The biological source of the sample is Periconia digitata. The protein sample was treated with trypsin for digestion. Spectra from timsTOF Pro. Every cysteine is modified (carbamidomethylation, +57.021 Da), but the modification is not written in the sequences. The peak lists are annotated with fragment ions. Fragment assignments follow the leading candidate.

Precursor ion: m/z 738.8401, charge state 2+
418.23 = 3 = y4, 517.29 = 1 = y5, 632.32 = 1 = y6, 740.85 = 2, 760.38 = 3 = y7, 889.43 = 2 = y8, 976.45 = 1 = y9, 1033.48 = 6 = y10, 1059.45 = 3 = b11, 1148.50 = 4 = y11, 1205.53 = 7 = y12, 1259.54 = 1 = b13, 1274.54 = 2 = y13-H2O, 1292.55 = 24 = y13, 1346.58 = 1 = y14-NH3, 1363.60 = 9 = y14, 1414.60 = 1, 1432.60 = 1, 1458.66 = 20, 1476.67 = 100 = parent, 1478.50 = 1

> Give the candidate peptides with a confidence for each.
IASGN(+0.98)GSEQDVAEAK [confident]